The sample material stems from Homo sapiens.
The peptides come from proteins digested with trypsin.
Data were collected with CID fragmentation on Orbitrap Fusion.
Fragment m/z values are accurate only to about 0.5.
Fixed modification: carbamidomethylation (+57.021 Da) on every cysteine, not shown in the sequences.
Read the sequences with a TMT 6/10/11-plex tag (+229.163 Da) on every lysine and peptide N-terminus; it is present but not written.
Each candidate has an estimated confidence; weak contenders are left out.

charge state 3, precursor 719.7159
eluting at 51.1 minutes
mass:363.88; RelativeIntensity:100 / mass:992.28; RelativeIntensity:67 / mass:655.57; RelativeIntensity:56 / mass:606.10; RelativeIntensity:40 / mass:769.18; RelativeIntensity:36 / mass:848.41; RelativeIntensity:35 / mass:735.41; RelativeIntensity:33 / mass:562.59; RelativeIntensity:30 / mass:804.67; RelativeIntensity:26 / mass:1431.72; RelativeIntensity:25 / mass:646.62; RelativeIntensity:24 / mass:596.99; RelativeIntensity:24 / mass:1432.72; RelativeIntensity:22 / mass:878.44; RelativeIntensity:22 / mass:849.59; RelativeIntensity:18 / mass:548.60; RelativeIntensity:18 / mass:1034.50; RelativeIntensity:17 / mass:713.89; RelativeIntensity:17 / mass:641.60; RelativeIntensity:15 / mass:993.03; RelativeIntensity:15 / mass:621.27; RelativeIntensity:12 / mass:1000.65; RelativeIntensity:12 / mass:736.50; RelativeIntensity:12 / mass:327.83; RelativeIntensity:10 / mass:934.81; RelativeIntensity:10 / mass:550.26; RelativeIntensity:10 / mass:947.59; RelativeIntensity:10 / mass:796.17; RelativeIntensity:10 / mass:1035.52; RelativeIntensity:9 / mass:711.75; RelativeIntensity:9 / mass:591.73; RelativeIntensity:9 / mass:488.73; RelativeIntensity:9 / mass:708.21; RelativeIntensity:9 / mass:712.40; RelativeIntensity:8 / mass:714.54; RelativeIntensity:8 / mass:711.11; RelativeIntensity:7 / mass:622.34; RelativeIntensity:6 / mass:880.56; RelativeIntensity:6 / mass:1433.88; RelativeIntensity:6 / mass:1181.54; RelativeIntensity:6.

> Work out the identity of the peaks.
363.88 b4++ | 488.73 b6++ | 550.26 y4 | 562.59 b7++ | 591.73 y10++ | 596.99 b8-H2O++ | 606.10 b8++ | 621.27 y5 | 622.34 y5 M+1 | 655.57 b9++ | 711.75 b10++ | 713.89 precursor-H2O+++ | 735.41 y6 | 736.50 y6 M+1 | 769.18 b11++ | 804.67 b12++ | 848.41 y7 | 849.59 y7 M+1 | 878.44 b13++ | 934.81 b14++ | 947.59 y8 | 992.28 b15++ | 1034.50 y9 | 1035.52 y9 M+1 | 1181.54 y10 | 1431.72 y12 | 1432.72 y12 M+1

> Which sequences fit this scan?
RQPDSYFSVLNAFIDR
Confidence in the match: 99%

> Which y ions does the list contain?
y4, y5, y6, y7, y8, y9, y10 and y12.

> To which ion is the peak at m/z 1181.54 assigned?
The ion observed at m/z 1181.54 is y10. It represents the last 10 residues (FSVLNAFIDR), charge 1+.